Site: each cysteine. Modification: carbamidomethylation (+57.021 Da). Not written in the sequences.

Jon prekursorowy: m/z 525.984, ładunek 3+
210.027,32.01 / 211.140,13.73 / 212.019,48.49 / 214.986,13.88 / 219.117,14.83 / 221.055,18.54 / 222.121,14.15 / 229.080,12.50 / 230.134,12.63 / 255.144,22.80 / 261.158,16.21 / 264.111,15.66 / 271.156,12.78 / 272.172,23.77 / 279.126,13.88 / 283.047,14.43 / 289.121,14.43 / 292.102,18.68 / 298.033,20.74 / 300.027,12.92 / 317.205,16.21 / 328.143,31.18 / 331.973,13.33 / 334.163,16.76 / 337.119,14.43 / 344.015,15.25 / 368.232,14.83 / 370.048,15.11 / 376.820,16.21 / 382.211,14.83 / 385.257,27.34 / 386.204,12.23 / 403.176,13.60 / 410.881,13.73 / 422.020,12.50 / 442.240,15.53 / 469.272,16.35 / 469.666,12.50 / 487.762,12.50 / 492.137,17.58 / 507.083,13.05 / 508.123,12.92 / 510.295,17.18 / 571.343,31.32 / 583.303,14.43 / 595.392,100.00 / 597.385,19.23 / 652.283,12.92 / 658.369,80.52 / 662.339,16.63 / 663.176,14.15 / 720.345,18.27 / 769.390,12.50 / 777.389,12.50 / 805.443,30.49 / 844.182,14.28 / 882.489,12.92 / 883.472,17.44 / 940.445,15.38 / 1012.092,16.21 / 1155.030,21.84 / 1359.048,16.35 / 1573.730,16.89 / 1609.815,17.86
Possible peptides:
1. SVWKGPNIVPLPIR (very likely)
PTMs: none
Elemental formula: C75H122N20O17
Monoisotopic mass: 1574.9297 Da
Cleavages seen: 4 of 13
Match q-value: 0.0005
Source protein: Small ribosomal subunit protein uS19m (RSM19, P53733)
Protein positions: 11-24
Species: Saccharomyces cerevisiae
Annotation:
595.39 → y5
385.26 → y3
368.23 → y3-NH3
882.49 → b8
769.39 → b7

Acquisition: The sample analysed here came from Saccharomyces cerevisiae. Sample details: material: mitochondria. Enzymatic digestion was performed using trypsin. The experiment used impact II as its mass spectrometer. Where isotope peaks gave a fragment's charge, it was converted to its singly charged m/z.